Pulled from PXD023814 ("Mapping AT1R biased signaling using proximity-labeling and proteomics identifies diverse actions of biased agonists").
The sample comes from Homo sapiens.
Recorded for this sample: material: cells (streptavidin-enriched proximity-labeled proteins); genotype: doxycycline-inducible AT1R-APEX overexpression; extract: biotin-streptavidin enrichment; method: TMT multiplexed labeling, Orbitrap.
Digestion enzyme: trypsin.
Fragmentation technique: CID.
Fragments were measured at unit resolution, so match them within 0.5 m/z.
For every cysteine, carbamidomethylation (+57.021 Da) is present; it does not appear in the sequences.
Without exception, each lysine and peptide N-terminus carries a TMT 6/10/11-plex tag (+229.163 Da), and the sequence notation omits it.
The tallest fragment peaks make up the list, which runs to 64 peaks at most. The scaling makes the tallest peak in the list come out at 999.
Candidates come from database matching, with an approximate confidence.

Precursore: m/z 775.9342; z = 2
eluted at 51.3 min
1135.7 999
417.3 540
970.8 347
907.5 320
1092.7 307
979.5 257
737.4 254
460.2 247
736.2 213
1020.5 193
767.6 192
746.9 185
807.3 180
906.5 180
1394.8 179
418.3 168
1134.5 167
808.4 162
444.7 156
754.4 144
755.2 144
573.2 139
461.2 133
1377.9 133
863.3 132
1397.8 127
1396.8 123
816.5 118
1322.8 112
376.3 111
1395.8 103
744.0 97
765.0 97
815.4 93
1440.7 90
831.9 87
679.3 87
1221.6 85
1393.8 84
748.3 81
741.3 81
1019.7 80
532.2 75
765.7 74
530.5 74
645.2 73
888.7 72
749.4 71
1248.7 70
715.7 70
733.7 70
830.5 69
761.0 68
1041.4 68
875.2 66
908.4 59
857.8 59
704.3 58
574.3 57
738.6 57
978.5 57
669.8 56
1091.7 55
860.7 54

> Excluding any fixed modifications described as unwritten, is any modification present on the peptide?
None to report.

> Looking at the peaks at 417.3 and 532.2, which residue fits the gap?
The two peaks differ by 114.9; this matches aspartate (D), residue mass 115.0.

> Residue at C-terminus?
Arginine (R).

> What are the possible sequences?
TELYAVIDIER
Estimated probability: 99%
Could also be: none in contention

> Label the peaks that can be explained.
y3 417.3 | y3 iso1 418.3 | b2 460.2 | y4 532.2 | b3 573.2 | b3 iso1 574.3 | y5 645.2 | b4 736.2 | b5 807.3 | y7 815.4 | b6 906.5 | y8 978.5 | b7 1019.7 | b8 1134.5

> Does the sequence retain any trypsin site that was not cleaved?
Zero.

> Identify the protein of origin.
Fibroblast growth factor receptor substrate 2 (FRS2, Q8WU20), residues 468 to 478.